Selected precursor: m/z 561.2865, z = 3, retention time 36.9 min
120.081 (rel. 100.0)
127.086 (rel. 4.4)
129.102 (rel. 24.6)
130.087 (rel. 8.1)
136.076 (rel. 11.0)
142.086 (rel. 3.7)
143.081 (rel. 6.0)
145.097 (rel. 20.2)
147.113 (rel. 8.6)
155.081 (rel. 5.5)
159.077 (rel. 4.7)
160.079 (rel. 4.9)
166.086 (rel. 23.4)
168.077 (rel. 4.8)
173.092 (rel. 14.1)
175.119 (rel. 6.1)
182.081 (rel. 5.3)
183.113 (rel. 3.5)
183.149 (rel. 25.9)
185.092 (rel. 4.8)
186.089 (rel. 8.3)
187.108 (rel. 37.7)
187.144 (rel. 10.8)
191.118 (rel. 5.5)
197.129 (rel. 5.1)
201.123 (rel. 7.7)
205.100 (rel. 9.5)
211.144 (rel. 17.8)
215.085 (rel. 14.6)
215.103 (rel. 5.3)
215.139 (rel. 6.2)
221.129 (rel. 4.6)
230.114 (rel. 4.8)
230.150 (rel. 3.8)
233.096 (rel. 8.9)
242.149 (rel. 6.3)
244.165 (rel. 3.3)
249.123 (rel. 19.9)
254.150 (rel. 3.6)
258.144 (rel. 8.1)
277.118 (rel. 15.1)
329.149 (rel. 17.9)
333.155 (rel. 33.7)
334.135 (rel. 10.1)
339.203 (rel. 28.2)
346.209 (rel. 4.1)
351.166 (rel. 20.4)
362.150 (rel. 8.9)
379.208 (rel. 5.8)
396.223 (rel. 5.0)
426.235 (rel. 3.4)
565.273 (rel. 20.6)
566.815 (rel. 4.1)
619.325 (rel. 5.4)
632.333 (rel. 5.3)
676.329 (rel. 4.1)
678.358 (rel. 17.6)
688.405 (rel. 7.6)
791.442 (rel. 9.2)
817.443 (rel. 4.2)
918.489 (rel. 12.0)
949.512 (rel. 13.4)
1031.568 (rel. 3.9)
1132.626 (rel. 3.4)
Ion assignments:
m/z 147.113: y_1
m/z 688.405: y_6
m/z 817.443: y_7
m/z 918.489: y_8
m/z 1031.568: y_9
m/z 1132.626: y_10
m/z 566.815: y_10^2
m/z 632.333: y_11^2
m/z 143.081: b_2
m/z 129.102: y_1-H2O
m/z 130.087: y_1-NH3
m/z 258.144: y_2-H2O
m/z 120.081: imm(F)
Peptide call: AAFEMTLTEGNKLEK
Match confidence: 0.99
Monoisotopic mass: 1680.8393 Da
Precursor mass error: -1.0 ppm
Share of listed intensity explained: 26%
From protein: Enoyl-CoA hydratase, mitochondrial (Echs1, Q8BH95)
Protein's organism: Mus musculus
Observed mass: 1680.838 Da
Termini: one end was not made by the enzyme

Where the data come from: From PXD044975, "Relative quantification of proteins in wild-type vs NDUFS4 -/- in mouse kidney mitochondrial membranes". Organism(s): Mus musculus. Conditions of this sample: material: kidney mitochondrial membranes; genotype: Ndufs4 knockout (-/-); health: Leigh syndrome model; time: age 4-5 weeks. Enzymatic digestion was performed using trypsin. Setup: Q Exactive HF, HCD.